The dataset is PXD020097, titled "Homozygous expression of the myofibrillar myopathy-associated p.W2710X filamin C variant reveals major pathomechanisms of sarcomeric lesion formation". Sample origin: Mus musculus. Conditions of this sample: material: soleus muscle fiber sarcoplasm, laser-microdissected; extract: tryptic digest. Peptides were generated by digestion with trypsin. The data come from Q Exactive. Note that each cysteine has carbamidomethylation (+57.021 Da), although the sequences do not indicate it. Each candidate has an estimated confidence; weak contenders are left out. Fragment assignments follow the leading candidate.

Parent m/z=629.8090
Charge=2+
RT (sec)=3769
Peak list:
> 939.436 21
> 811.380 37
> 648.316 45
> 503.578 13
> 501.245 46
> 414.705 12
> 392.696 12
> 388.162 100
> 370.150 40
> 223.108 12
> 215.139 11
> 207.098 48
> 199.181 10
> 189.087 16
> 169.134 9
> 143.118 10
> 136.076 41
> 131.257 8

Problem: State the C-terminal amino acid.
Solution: Serine [S].

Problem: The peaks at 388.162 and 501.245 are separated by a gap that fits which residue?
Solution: The spacing comes out at 113.083. That corresponds to leucine or isoleucine (L/I), residue mass 113.084.

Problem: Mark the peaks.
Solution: y2 at 207.098 | b3 at 388.162 | b4 at 501.245 | b5 at 648.316 | b6 at 811.380 | b7 at 939.436 | y2-18 at 189.087 | b3-18 at 370.150 | a2 at 223.108 | int(IT) at 215.139 | imm. Y at 136.076

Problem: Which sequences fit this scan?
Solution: SYHIFYQITS
ID confidence: high

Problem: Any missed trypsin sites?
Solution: No site was missed.

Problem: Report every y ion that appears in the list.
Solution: y2.

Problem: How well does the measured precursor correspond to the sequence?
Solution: Theoretical m/z = 629.8088, thus error = +0.4 ppm.

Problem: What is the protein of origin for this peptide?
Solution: Myosin-2 (Myh2, G3UW82), residues 285 to 294; it is shared, with other genes numbering 1.